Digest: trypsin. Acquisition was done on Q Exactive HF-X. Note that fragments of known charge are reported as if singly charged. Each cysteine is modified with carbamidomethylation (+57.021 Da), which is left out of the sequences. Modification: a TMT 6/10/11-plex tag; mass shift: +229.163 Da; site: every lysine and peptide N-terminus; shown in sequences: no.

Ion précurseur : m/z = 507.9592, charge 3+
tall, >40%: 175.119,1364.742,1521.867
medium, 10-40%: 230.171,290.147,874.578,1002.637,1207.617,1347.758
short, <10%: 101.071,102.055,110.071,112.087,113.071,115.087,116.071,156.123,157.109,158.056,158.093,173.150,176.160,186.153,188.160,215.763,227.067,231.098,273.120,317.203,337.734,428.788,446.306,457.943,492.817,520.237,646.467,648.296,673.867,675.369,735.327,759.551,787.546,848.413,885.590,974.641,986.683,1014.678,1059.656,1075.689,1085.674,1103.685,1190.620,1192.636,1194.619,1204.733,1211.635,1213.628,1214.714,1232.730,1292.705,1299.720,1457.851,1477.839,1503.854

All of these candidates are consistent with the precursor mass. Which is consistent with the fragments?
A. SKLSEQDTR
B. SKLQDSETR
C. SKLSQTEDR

SKLSQTEDR, option C. Matched ions (b and y): 9 for A, 7 for B and 14 for C.

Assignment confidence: firm, 99%
Matched peaks: 1521.867 is precursor | 175.119 is y1 | 230.171 is tag ion | 290.147 is y2 | 1002.637 is b5 | 1347.758 is b8 | 874.578 is b4 | 1103.685 is b6 | 974.641 is a5 | 1232.730 is b7 | 1075.689 is a6 | 787.546 is b3 | 158.093 is y1-NH3 | 112.087 is immonium R-NH3 | 759.551 is a3 | 646.467 is a2 | 337.734 is b2(2+) | 1204.733 is a7 | 735.327 is y6 | 273.120 is y2-NH3 | 1085.674 is b6-H2O | 317.203 is b1 | 848.413 is y7 | 1214.714 is b7-H2O | 102.055 is immonium E | 101.071 is immonium Q | 492.817 is b5-H2O(2+) | 157.109 is y1-H2O | 428.788 is b4-H2O(2+) | 520.237 is y4 | 648.296 is y5